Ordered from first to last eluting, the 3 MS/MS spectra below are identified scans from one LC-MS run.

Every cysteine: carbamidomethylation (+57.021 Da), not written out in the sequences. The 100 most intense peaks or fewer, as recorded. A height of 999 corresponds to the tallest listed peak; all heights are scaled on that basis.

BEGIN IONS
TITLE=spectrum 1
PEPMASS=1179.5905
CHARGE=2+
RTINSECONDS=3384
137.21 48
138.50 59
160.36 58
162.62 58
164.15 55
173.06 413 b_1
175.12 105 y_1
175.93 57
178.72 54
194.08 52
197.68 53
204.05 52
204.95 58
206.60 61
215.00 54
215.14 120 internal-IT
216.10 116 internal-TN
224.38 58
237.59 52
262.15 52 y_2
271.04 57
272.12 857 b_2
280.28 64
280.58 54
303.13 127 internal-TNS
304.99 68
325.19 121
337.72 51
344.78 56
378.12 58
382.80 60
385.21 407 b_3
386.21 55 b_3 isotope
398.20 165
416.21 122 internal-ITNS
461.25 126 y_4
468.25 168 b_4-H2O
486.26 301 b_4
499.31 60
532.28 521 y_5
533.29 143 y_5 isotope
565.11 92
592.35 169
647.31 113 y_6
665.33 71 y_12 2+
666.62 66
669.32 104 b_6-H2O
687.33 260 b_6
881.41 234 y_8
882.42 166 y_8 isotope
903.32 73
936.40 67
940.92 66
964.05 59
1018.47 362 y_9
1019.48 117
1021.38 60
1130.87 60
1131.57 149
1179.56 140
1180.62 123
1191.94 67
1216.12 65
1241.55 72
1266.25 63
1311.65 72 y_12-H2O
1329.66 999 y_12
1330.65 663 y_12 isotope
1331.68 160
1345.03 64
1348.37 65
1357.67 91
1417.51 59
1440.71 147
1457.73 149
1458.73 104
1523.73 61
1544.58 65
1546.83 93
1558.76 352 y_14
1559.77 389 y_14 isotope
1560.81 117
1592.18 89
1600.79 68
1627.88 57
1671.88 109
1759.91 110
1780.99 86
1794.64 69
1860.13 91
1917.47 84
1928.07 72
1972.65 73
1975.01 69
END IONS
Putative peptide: (carb)-EVITNSITQPTLHSFDAAQSR (high, 99%)
Theoretical neutral mass: 2357.1612 Da
Residues the ladder does not order: N5-S6, T8-Q9, P10-L12, S14-F15, A18-Q19

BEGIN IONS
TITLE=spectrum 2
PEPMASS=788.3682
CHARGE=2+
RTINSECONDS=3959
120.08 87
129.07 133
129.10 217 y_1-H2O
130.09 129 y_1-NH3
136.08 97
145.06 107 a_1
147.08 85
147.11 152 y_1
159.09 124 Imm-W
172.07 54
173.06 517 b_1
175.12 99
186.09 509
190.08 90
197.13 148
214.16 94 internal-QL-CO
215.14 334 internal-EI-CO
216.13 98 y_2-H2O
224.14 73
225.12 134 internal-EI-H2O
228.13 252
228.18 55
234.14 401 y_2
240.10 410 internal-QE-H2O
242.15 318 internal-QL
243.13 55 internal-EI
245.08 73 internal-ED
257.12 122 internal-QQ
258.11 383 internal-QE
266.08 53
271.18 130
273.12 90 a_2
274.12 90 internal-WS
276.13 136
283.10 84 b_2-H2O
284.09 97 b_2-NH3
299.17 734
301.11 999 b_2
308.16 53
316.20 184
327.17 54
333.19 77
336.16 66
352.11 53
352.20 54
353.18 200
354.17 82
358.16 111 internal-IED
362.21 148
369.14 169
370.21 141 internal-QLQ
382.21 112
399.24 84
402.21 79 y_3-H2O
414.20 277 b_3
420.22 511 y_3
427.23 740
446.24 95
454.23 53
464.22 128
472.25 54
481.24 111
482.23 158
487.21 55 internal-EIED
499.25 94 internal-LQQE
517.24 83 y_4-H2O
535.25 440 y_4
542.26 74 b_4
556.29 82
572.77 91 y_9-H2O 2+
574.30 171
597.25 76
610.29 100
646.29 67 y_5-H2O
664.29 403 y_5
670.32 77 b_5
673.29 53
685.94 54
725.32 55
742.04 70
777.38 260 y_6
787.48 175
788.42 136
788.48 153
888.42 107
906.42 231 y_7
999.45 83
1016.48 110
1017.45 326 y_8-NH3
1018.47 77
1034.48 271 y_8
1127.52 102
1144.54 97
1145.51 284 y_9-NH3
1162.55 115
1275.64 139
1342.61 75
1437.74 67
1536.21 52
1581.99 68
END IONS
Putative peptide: (carb)-EQLQQEIEDWSK (high, 99%)
Theoretical neutral mass: 1574.7213 Da
Residues the ladder does not order: none

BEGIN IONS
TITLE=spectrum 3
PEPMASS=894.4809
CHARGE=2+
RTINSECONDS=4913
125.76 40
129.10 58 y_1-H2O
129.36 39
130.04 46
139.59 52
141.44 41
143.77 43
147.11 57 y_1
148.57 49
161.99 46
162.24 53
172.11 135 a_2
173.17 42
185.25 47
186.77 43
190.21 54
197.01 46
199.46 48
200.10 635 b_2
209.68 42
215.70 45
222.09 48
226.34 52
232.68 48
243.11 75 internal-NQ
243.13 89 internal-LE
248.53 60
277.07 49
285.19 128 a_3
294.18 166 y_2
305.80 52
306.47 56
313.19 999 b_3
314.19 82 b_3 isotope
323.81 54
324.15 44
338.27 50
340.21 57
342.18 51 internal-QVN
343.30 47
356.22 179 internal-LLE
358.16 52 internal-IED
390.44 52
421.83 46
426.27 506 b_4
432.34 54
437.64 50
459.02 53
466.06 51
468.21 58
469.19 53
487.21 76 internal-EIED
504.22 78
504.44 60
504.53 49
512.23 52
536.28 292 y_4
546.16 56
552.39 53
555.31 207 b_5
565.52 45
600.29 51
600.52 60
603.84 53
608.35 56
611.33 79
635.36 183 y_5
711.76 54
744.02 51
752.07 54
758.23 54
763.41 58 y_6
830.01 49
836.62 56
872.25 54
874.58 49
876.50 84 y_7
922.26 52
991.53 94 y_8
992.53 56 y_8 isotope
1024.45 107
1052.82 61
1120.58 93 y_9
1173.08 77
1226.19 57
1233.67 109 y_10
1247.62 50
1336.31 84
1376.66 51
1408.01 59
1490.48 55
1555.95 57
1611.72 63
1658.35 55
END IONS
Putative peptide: (carb)-GVLLEIEDLQVNQFK (high, 99%)
Theoretical neutral mass: 1786.9465 Da
Residues the ladder does not order: G1-V2, N12-Q13

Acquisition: The biological material was derived from Homo sapiens. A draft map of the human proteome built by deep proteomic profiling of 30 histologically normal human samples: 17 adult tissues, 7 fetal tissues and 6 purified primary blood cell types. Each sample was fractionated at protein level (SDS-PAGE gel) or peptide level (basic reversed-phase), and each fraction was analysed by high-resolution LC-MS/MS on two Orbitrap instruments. Digestion protease: trypsin. Fragmentation was carried out by HCD.